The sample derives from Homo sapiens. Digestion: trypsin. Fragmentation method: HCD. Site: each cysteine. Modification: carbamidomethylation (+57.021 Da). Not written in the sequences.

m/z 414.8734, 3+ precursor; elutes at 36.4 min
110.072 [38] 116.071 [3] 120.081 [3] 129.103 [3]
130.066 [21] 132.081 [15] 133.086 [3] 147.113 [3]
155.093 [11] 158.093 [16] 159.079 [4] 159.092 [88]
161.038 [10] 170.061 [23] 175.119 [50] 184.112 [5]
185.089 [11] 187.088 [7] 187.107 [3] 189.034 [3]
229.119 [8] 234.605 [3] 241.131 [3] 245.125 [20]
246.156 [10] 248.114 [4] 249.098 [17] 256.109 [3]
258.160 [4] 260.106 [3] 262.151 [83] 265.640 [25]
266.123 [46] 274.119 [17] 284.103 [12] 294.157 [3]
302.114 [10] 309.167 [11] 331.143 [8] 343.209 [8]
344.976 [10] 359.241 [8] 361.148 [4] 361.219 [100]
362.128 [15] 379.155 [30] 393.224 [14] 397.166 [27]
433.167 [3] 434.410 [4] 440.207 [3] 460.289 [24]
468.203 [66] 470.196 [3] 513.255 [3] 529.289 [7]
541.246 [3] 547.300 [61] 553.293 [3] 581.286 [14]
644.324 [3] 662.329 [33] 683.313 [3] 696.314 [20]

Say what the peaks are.
m/z 175.119: y(1)
m/z 262.151: y(2)
m/z 361.219: y(3)
m/z 547.300: y(4)
m/z 662.329: y(5)
m/z 266.123: b(2)
m/z 397.166: b(3)
m/z 468.203: b(4)
m/z 234.605: b(4)++
m/z 581.286: b(5)
m/z 696.314: b(6)
m/z 158.093: y(1)-NH3
m/z 245.125: y(2)-NH3
m/z 343.209: y(3)-H2O
m/z 529.289: y(4)-H2O
m/z 265.640: y(4)-NH3++
m/z 248.114: b(2)-H2O
m/z 249.098: b(2)-NH3
m/z 379.155: b(3)-H2O
m/z 440.207: a(4)
m/z 553.293: a(5)
m/z 187.107: internal VS
m/z 229.119: internal LD
m/z 260.106: internal QM
m/z 274.119: internal DW-CO
m/z 302.114: internal DW
m/z 331.143: internal QMA
m/z 110.072: Imm-H
m/z 159.092: Imm-W

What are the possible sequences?
HQMALDWVSR, probability 0.99

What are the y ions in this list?
y1, y2, y3, y4 and y5.